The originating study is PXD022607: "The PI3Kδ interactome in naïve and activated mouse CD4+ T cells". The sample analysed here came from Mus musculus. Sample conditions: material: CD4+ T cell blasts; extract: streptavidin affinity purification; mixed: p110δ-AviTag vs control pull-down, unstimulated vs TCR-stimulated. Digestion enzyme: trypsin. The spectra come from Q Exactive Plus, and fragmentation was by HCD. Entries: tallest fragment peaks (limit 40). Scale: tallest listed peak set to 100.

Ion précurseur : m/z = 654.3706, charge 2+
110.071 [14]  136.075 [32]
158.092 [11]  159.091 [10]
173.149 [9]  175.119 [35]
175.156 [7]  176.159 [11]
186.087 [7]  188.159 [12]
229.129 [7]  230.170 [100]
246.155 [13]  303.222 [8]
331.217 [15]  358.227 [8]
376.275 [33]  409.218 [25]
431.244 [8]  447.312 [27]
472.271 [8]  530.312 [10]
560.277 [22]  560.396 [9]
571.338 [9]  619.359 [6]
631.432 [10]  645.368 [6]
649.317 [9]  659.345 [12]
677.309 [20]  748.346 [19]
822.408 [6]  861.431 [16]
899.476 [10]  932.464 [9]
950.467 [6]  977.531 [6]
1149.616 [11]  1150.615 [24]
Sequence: (+229.16)-TC(+57.02)GEAIAK(+229.16)
Estimated confidence: confident, 99%
Modifications: a TMT 6/10/11-plex tag on the N-terminus, carbamidomethylation on C2 and a TMT 6/10/11-plex tag on K8
Molecular formula: C50[13C]8H100N12[15N]2O17S
Calculated monoisotopic mass: 1306.7321 Da
Share of listed intensity explained: 46%
Source protein: Zinc finger protein 281 (Znf281, Q99LI5)
Precursor neutral mass: 1306.727 Da
Fragment assignments:
- 376.275: y1
- 447.312: y2
- 560.396: y3
- 631.432: y4
- 977.531: y7
- 331.217: b1
- 677.309: b4
- 748.346: b5
- 861.431: b6
- 932.464: b7
- 303.222: a1
- 649.317: a4
- 645.368: precursor-H2O++
- 230.170: whole tag